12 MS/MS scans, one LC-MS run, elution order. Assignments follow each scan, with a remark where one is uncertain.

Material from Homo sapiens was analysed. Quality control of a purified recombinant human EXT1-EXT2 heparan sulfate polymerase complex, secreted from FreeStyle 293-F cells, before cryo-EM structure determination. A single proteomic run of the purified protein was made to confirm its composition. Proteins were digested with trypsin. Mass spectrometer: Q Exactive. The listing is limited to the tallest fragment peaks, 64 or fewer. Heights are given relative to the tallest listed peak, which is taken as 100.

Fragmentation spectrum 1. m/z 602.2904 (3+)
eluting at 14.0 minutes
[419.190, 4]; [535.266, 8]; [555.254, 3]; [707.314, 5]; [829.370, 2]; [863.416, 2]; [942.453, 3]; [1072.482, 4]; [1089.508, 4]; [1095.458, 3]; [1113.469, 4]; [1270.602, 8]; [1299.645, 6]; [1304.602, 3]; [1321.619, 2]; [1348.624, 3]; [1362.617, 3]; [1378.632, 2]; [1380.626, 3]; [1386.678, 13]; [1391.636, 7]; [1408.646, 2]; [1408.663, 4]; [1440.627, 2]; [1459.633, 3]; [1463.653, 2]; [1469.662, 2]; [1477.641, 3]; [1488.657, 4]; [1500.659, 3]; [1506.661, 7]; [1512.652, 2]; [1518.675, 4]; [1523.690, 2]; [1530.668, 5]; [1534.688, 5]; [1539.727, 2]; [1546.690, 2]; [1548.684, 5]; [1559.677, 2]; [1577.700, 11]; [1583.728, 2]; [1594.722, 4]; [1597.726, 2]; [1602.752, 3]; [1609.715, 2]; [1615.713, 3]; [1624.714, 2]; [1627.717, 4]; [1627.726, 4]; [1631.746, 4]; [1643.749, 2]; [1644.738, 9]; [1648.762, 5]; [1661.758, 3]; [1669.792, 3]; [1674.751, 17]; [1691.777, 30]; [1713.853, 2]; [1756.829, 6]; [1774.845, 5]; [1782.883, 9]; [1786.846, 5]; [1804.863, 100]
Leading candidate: LPADSPIPERGDLSC(cam)R and a sodium ion in place of a proton (+21.982 Da), position not fixed by the fragments [0.90]
Source protein: Exostosin-2 (EXT2, Q93063); Protein positions: 71-86; Observed mass: 1803.849 Da
Ions assigned: y4 535.266; y6 707.314; y7 863.416; y9 1089.508; y11 1299.645; y12 1386.678; y13 1523.690; y14 1594.722; y15 1691.777; b4 419.190; b9 942.453; b12 1270.602; y9-NH3 1072.482; y13-NH3 1506.661; y14-NH3 1577.700; y15-NH3 1674.751; precursor 1804.863; int(PERGD) 555.254

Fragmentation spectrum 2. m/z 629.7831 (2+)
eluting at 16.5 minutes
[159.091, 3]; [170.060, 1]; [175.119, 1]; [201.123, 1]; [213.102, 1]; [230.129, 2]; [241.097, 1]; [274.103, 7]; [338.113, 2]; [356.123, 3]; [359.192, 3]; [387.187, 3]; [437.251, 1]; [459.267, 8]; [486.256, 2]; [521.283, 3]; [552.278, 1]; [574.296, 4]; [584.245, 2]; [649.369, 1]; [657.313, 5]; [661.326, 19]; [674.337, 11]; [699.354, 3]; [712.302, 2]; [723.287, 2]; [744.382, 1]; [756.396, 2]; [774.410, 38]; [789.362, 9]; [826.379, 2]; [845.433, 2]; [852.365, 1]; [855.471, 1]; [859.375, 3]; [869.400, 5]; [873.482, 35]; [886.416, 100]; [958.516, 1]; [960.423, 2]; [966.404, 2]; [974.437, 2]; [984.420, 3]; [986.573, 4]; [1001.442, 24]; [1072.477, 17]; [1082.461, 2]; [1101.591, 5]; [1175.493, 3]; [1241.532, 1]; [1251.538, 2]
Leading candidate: WADPDH(ox)FAQR [0.75]; or another sequence or form [0.25]
Observed mass: 1257.552 Da
Ions assigned: y1 175.119; y4 521.283; y5 674.337; y6 789.362; y7 886.416; y8 1001.442; y9 1072.477; y5-NH3 657.313; y8-NH3 984.420; a2 230.129; int(PDH(ox)FA) 584.245; int(PDH(ox)FAQ) 712.302; immonium W 159.091

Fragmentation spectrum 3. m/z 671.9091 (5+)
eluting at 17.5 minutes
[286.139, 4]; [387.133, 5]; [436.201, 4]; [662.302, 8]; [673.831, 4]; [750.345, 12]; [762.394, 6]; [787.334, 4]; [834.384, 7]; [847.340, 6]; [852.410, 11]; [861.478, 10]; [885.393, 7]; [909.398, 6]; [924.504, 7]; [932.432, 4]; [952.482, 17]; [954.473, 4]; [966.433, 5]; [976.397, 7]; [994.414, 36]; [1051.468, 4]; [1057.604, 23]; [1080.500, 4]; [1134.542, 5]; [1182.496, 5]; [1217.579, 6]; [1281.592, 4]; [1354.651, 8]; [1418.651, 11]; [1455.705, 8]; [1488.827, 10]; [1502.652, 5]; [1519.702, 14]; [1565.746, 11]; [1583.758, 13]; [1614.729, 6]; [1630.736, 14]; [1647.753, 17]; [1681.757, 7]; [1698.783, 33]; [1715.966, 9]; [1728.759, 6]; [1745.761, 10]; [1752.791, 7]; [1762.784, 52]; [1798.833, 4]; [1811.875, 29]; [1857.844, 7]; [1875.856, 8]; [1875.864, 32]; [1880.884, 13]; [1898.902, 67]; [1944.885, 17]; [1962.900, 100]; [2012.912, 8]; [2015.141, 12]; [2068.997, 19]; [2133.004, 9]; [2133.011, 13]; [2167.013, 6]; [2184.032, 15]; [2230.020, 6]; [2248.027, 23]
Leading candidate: FKC(cam)PEC(cam)TAIDGLSLDQTHM(ox)VERSEC(cam)INK with an M+1 precursor [0.98]
Modified residues: carbamidomethylation on C3, carbamidomethylation on C6, oxidation on M19 and carbamidomethylation on C25; Source protein: Exostosin-2 (EXT2, Q93063); Protein positions: 652-679; Observed mass: 3354.509 Da (M+1 peak)
Ions assigned: y6 750.345; y10 1281.592; y11 1418.651; y12 1519.702; y13 1647.753; y14 1762.784; y15 1875.864; y16 1962.900; y18 2133.004; y19 2248.027; b3 436.201; b5 662.302; b8 994.414; y11-CH4SO 1354.651; y12-CH4SO 1455.705; y13-CH4SO 1583.758; y13-NH3 1630.736; y14-CH4SO 1698.783; y14-NH3 1745.761; y15-CH4SO 1811.875; y15-H2O 1857.844; y16-CH4SO 1898.902; y16-H2O 1944.885; y18-CH4SO 2068.997; y19-CH4SO 2184.032; y19-H2O 2230.020; b8-H2O 976.397; int(IDG) 286.139; int(C(cam)PE) 387.133

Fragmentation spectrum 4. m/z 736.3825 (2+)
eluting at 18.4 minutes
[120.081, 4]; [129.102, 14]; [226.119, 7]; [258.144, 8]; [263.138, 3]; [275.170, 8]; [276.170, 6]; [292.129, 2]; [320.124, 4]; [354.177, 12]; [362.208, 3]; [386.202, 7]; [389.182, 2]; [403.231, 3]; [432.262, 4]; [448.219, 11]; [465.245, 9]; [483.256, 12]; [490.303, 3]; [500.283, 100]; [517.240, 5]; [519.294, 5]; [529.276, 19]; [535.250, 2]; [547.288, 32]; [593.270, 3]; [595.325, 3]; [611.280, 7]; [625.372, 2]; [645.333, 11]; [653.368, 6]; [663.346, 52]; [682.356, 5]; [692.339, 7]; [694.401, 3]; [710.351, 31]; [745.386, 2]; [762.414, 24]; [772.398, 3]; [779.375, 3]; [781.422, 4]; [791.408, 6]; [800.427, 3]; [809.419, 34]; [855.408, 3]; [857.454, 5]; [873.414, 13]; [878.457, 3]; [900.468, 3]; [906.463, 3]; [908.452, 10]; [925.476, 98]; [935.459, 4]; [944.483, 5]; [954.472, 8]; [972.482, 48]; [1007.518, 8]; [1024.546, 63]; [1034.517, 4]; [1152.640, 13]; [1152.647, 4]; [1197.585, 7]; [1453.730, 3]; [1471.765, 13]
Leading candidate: N(deam)GFKVYVYPQQK [0.99]
Modified residues: deamidation on N1; Source protein: Exostosin-1 (EXT1, Q16394); Protein positions: 112-123; Observed mass: 1470.750 Da
Ions assigned: y2 275.170; y3 403.231; y4 500.283; y5 663.346; y6 762.414; y7 925.476; y8 1024.546; y9 1152.640; b3 320.124; b4 448.219; b5 547.288; b6 710.351; b7 809.419; b8 972.482; b10 1197.585; y1-H2O 129.102; y2-NH3 258.144; y3-NH3 386.202; y4-NH3 483.256; y6-NH3 745.386; y7-NH3 908.452; y8-NH3 1007.518; b5-H2O 529.276; b6-H2O 692.339; b7-H2O 791.408; b8-H2O 954.472; a3 292.129; a5 519.294; a6 682.356; a7 781.422; a8 944.483; precursor 1471.765; int(PQ) 226.119; int(VY) 263.138; int(FK) 276.170; int(PQQ) 354.177; int(VYV) 362.208; int(YPQ) 389.182; int(GFKV) 432.262; int(KVYV) 490.303; int(YPQQ) 517.240; immonium F 120.081

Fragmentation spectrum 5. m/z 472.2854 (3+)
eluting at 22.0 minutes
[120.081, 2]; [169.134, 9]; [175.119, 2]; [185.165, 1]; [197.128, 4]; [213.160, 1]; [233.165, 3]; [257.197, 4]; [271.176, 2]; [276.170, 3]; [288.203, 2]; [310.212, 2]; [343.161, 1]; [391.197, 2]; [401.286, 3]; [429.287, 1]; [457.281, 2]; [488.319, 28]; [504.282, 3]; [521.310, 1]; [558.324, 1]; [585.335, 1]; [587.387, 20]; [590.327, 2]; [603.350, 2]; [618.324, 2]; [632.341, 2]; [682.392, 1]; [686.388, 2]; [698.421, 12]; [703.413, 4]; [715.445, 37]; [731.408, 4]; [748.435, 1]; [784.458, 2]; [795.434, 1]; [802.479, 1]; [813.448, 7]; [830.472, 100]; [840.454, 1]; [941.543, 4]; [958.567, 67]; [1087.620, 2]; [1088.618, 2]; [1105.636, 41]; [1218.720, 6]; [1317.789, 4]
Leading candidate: PVLFKDQVSILR [0.99]
Modified residues: none; Source protein: Exostosin-1 (EXT1, Q16394); Protein positions: 726-737; Observed mass: 1413.834 Da; Peptide ends: one end was not made by the enzyme
Ions assigned: y1 175.119; y2 288.203; y3 401.286; y4 488.319; y5 587.387; y6 715.445; y7 830.472; y8 958.567; y9 1105.636; y10 1218.720; y11 1317.789; b2 197.128; b3 310.212; b4 457.281; y2-NH3 271.176; y6-NH3 698.421; y7-NH3 813.448; y8-NH3 941.543; y9-H2O 1087.620; y9-NH3 1088.618; b6-H2O 682.392; a2 169.134; a4 429.287; int(VL-CO) 185.165; int(VL) 213.160; int(FK) 276.170; int(DQV) 343.161; int(FKD) 391.197; int(LFKD) 504.282; immonium F 120.081

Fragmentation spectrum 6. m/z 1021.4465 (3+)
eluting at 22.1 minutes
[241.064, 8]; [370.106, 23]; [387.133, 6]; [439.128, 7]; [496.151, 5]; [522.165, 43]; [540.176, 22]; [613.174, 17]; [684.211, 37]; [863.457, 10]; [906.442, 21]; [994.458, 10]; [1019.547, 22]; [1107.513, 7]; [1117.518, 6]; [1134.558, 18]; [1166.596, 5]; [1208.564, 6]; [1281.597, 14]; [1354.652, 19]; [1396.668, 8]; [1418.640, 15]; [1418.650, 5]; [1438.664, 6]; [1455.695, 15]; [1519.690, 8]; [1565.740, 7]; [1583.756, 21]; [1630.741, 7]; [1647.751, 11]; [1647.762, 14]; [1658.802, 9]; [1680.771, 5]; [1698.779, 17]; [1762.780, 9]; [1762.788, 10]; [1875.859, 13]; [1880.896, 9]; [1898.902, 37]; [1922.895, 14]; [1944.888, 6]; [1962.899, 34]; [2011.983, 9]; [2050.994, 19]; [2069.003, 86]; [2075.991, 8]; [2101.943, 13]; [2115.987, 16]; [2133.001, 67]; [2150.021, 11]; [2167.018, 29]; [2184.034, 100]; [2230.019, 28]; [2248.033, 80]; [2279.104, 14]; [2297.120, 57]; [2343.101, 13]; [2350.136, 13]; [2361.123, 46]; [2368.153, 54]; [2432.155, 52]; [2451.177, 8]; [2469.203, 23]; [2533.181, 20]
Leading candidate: C(pyrocam)PEC(cam)TAIDGLSLDQTHM(ox)VERSEC(cam)INK [0.70]; or another sequence or form [0.30]
Observed mass: 3061.318 Da
Ions assigned: y7 906.442; y9 1134.558; y10 1281.597; y11 1418.650; y12 1519.690; y13 1647.762; y14 1762.788; y15 1875.859; y16 1962.899; y17 2075.991; y18 2133.001; y19 2248.033; y20 2361.123; y21 2432.155; y22 2533.181; b2 241.064; b3 370.106; y9-NH3 1117.518; y11-CH4SO 1354.652; y12-CH4SO 1455.695; y13-CH4SO 1583.756; y13-NH3 1630.741; y14-CH4SO 1698.779; y16-CH4SO 1898.902; y16-H2O 1944.888; y17-CH4SO 2011.983; y18-CH4SO 2069.003; y18-NH3 2115.987; y19-CH4SO 2184.034; y19-H2O 2230.019; y20-CH4SO 2297.120; y20-H2O 2343.101; y21-CH4SO 2368.153; y22-CH4SO 2469.203; b5-H2O 613.174; b6-H2O 684.211; int(PEC(cam)) 387.133

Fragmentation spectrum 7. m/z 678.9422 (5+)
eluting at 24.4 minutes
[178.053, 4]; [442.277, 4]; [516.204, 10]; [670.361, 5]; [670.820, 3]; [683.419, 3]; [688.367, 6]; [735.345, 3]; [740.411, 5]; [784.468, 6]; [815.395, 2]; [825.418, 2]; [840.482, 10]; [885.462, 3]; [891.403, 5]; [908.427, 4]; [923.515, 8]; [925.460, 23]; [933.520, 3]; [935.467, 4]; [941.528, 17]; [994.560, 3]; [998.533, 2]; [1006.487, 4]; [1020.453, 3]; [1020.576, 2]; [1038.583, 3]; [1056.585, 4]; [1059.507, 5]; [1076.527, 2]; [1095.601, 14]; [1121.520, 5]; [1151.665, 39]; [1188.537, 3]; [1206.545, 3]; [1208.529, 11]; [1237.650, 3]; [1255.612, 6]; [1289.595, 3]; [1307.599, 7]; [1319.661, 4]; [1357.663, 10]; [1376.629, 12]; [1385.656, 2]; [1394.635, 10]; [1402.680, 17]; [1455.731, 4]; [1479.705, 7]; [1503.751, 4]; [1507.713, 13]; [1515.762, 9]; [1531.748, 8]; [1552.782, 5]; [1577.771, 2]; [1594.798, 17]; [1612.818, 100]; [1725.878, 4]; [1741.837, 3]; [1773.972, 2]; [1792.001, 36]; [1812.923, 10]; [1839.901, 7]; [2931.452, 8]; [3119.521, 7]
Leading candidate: ASISTENFRPNFDVSIPLFSKDH(ox)PRTGGER [0.20]; or ASISTENFRPNFDVSIPLFSKDHP(ox)RTGGER [0.15]; or another sequence or form [0.65]
Observed mass: 3389.675 Da
Ions assigned for the first candidate: y8 925.460; y11 1255.612; y12 1402.680; y13 1515.762; y14 1612.818; y16 1812.923; y25 2931.452; y27 3119.521; b9 1006.487; y8-NH3 908.427; y12-NH3 1385.656; y14-H2O 1594.798; int(PLFSKD) 688.367

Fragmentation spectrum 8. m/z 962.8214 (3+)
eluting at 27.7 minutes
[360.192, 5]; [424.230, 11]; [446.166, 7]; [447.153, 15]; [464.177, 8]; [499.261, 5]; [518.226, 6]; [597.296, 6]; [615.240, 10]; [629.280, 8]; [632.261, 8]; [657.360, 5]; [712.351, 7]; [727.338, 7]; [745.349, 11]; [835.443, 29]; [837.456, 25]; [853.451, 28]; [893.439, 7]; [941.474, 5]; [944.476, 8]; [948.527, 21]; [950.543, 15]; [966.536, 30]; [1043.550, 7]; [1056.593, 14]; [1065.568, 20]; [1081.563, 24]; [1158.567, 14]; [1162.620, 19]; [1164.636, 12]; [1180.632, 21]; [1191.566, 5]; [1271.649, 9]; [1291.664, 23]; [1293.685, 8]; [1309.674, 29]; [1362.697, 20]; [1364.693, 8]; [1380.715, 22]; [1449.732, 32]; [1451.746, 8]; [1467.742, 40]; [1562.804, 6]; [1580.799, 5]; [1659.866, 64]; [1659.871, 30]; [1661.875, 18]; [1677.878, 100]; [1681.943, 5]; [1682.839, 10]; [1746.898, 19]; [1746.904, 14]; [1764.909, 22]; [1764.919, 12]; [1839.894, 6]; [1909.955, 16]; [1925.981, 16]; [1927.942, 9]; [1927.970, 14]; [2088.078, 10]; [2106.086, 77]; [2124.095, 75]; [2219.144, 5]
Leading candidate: no confident match
Observed mass: 2885.442 Da

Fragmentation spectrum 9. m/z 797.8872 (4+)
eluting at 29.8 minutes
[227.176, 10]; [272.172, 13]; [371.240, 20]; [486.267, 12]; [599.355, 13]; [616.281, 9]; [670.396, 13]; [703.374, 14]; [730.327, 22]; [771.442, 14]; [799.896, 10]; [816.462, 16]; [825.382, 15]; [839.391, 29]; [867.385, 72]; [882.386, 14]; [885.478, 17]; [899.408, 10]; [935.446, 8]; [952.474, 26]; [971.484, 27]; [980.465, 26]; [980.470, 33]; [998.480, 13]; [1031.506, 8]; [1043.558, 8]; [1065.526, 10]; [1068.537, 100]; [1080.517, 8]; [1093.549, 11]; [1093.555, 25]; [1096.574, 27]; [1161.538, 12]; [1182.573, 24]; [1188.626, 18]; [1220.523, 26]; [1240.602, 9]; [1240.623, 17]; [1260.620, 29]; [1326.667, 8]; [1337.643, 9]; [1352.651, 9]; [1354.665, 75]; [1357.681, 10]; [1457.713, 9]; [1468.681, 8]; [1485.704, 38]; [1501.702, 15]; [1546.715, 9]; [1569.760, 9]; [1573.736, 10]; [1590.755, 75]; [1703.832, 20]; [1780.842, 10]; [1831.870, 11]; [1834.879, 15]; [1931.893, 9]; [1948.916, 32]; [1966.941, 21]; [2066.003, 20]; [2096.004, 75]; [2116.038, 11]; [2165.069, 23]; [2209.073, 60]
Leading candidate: no peptide assigned
Observed mass: 3187.520 Da

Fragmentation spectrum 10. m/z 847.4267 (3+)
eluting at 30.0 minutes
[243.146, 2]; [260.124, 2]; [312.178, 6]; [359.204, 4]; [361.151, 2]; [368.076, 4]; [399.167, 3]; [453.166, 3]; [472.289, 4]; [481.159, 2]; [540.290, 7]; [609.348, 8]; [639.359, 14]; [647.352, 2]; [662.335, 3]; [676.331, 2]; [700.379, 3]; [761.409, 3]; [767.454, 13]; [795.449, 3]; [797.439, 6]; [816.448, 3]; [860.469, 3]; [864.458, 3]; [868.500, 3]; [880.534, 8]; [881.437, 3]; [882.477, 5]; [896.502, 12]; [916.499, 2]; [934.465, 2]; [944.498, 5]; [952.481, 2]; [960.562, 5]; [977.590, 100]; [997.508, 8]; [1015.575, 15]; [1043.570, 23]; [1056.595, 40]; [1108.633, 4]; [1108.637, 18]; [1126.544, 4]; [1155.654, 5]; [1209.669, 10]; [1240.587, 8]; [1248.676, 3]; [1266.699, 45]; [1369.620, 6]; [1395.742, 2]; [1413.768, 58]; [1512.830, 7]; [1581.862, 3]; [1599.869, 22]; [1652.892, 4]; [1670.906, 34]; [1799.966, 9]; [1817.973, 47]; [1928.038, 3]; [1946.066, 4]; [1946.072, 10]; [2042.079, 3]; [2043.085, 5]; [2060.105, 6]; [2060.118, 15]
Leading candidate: SEC(triox)INKFASVFGTMPLKVVEHR [0.85]; or another sequence or form [0.15]
Modified residues: trioxidation on C3; Source protein: Exostosin-2 (EXT2, Q93063); Protein positions: 674-695; Observed mass: 2539.258 Da
Ions assigned: y2 312.178; y4 540.290; y5 639.359; y6 767.454; y7 880.534; y8 977.590; y9 1108.633; y10 1209.669; y11 1266.699; y12 1413.768; y13 1512.830; y14 1599.869; y15 1670.906; y16 1817.973; y17 1946.066; y18 2060.105; b3 368.076; b4 481.159; y8-NH3 960.562; y14-H2O 1581.862; y15-H2O 1652.892; y16-H2O 1799.966; y18-NH3 2043.085; a4 453.166; int(NK) 243.146

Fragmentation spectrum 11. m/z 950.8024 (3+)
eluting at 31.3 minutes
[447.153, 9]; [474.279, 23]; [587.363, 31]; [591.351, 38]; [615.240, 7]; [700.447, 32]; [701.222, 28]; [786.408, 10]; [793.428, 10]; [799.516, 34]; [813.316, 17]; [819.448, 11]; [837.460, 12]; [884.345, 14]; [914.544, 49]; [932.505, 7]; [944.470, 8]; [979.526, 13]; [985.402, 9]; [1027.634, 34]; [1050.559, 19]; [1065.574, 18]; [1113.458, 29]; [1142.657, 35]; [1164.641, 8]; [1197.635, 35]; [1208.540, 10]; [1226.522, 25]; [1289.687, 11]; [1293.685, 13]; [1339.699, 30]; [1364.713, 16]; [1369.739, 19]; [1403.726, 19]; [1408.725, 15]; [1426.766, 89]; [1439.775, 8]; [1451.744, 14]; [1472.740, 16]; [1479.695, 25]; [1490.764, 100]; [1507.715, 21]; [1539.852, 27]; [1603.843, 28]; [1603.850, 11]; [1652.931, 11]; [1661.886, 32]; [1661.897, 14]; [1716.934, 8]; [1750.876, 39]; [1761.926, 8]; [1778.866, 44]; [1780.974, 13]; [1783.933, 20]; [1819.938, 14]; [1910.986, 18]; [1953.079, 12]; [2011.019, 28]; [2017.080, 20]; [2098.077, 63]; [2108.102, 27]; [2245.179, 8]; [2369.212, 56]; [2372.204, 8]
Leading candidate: QEGC(cam)QDIATQLISNM(ox)DIDVILGGGRK with an M+3 precursor [0.98]
Modified residues: carbamidomethylation on C4 and oxidation on M15; Observed mass: 2849.385 Da (M+3 peak)
Ions assigned: y5 474.279; y6 587.363; y7 700.447; y8 799.516; y9 914.544; y10 1027.634; y11 1142.657; y12 1289.687; y13 1403.726; y14 1490.764; y15 1603.850; y16 1716.934; y19 2017.080; y20++ 1065.574; y21 2245.179; y14-CH4SO 1426.766; y15-CH4SO 1539.852; y15-H2O++ 793.428; y16-CH4SO 1652.931; y19-CH4SO 1953.079; b6-NH3 701.222; b7-H2O 813.316; b9-H2O 985.402; b10-H2O 1113.458

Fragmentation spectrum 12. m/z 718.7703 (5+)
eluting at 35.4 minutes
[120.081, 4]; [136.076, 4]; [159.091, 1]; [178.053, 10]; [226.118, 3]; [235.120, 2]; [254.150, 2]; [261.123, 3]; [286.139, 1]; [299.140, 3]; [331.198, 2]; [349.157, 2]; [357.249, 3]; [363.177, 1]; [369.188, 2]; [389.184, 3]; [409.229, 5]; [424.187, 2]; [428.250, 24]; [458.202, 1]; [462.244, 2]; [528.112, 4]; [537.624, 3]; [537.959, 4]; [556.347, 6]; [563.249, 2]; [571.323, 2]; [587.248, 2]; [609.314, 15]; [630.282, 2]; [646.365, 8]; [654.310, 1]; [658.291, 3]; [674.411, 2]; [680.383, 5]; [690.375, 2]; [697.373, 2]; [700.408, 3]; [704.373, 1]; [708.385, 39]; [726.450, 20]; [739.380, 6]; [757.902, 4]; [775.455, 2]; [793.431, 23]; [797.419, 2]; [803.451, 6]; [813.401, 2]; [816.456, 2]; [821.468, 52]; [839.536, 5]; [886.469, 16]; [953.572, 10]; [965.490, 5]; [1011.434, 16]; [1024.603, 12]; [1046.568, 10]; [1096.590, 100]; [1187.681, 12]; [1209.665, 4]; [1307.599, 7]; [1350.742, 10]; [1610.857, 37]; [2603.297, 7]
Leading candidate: HPGGLFVLPQYSSYLGDFPYYYANLGLKPPSK with an M+1 precursor [0.99]
Modified residues: none; Source protein: Exostosin-1 (EXT1, Q16394); Protein positions: 448-479; Observed mass: 3588.815 Da (M+1 peak)
Ions assigned: y3 331.198; y4 428.250; y5 556.347; y7 726.450; y8 839.536; y9 953.572; y10 1024.603; y11 1187.681; y12 1350.742; y14 1610.857; y14+++ 537.624; y17++ 965.490; b2 235.120; b4 349.157; b5 462.244; b6 609.314; b7 708.385; b8 821.468; b10 1046.568; y14-NH3++ 797.419; b7-H2O 690.375; b8-H2O 803.451; a7 680.383; int(PQ) 226.118; int(PY) 261.123; int(LGD) 286.139; int(PQY) 389.184; int(PYY) 424.187; int(PQYSS) 563.249; int(PGGLFV) 571.323; int(PYYY) 587.248; int(PYYYA) 658.291; immonium F 120.081; immonium Y 136.076; y14+++ M+1 537.959